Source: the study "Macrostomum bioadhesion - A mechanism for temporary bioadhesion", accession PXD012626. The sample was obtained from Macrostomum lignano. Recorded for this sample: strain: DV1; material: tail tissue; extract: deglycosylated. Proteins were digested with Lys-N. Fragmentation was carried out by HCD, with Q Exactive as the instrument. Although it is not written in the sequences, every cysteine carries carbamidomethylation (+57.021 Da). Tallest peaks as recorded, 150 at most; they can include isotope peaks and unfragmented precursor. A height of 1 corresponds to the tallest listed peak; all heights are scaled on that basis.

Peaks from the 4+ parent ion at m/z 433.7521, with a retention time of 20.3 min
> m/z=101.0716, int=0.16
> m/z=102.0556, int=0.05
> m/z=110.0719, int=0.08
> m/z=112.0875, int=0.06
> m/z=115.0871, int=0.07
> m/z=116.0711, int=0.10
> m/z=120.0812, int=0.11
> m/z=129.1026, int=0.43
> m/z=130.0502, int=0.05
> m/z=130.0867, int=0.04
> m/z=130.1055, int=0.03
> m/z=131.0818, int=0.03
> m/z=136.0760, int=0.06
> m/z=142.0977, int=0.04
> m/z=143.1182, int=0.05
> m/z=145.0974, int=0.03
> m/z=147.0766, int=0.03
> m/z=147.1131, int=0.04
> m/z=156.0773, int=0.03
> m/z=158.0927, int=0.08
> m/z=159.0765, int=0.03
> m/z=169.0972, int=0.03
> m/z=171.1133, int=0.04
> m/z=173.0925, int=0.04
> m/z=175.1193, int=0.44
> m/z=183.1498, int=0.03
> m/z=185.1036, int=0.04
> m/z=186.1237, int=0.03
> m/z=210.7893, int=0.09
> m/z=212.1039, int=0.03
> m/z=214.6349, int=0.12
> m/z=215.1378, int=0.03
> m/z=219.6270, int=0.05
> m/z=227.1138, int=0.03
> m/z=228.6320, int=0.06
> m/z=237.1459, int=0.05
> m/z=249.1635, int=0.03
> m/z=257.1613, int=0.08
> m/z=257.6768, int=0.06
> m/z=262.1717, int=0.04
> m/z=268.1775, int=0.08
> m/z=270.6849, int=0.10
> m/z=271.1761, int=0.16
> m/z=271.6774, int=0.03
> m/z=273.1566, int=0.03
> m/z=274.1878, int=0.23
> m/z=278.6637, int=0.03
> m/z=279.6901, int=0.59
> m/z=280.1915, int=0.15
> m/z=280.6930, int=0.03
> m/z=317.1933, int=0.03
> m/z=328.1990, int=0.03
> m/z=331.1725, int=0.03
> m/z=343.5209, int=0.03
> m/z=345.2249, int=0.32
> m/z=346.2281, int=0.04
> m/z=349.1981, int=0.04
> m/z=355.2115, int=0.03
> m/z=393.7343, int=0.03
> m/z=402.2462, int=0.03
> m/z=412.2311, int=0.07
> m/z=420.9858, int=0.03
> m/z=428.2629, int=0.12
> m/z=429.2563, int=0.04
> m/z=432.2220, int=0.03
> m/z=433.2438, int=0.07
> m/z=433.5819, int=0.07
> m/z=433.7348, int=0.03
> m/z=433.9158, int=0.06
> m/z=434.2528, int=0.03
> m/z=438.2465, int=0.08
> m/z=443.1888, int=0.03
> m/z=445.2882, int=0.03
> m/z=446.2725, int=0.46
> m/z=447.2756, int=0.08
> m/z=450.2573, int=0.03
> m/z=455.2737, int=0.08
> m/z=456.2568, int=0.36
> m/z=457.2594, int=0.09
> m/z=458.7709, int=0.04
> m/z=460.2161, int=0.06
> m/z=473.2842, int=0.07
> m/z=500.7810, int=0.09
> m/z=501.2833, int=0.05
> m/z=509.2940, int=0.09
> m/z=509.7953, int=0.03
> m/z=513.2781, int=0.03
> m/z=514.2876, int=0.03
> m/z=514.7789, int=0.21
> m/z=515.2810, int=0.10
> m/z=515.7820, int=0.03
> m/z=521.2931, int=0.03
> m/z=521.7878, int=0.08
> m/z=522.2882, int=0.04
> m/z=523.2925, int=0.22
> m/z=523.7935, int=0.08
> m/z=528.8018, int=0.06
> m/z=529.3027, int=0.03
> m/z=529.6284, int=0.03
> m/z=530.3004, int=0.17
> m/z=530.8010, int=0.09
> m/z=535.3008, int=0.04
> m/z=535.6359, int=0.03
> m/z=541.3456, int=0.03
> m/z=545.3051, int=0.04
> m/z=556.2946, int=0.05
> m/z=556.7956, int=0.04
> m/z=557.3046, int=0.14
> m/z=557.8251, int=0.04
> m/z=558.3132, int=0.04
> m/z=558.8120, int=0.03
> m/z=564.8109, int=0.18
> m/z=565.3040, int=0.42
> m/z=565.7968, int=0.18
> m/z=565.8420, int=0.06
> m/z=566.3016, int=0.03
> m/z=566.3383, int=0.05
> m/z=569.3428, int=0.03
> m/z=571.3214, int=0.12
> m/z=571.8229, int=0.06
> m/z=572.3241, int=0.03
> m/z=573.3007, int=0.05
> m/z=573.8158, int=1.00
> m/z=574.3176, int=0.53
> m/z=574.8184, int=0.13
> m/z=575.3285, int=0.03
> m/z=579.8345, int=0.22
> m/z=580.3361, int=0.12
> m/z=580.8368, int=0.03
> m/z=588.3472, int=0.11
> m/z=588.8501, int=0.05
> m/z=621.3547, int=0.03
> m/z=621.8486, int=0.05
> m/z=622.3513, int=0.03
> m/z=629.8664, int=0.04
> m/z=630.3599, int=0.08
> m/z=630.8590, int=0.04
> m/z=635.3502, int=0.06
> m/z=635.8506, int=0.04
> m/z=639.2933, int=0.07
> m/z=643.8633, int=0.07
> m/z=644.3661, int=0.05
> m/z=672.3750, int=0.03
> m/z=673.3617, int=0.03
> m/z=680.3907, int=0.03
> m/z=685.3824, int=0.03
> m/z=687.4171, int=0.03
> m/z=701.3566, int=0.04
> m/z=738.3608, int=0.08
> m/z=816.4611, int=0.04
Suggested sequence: KRSTISSREIQTAVR (confidence 0.99)
Modified residues: none
Chemical formula: C71H130N26O24
Theoretical neutral mass: 1730.9751 Da
Precursor error: +2.4 ppm
Explained intensity: 63%
Bonds covered: 11 of 14
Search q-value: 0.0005
Measured neutral mass: 1730.979 Da
Order not fixed by the main ion series: R2-T4, S7-R8
Labelled peaks: y1 175.1193, y2 274.1878, y3 345.2249, y4 446.2725, y6 687.4171, y7 816.4611, y9++ 530.3004, y10++ 573.8158, y11++ 630.3599, y14+++ 535.3008, b4 473.2842, b4++ 237.1459, b8++ 458.7709, b9++ 523.2925, b9+++ 349.1981, b10++ 579.8345, b11++ 643.8633, y1-NH3 158.0927, y2-NH3 257.1613, y3-NH3 328.1990, y4-H2O 428.2629, y4-H2O++ 214.6349, y5-NH3 557.3046, y5-H2O++ 278.6637, y9-H2O++ 521.2931, y9-NH3++ 521.7878, y10-H2O++ 564.8109, y10-NH3++ 565.3040, y11-H2O++ 621.3547, y11-NH3++ 621.8486, y12-NH3++ 672.3750, b2-NH3 268.1775, b3-NH3 355.2115, b4-H2O 455.2737, b4-NH3 456.2568, b4-NH3++ 228.6320, b5-NH3 569.3428, b8-NH3++ 450.2573, b9-H2O++ 514.2876, b9-NH3++ 514.7789, b10-NH3++ 571.3214, b11-NH3++ 635.3502, b12-H2O++ 685.3824, a4 445.2882, internal AV-CO 143.1182, internal TA-CO 145.0974, internal AV 171.1133, internal TA 173.0925, internal TI 215.1378, internal SSR 331.1725, internal SSRE 460.2161, immonium Q 101.0716, immonium E 102.0556, immonium R-NH3 112.0875, y3 13C 346.2281, y4 13C 447.2756, b4-NH3 13C 457.2594, b9-NH3++ 13C 515.2810, b9-NH3++ 13C2 515.7820, y9-NH3++ 13C 522.2882, b9++ 13C 523.7935, y9++ 13C 530.8010, y14+++ 13C 535.6359, y5-NH3 13C 558.3132, b10-NH3++ 13C 571.8229, b10-NH3++ 13C2 572.3241, y10++ 13C 574.3176, y10++ 13C2 574.8184, b10++ 13C 580.3361, b10++ 13C2 580.8368, y11-NH3++ 13C 622.3513, y11++ 13C 630.8590, b11-NH3++ 13C 635.8506, b11++ 13C 644.3661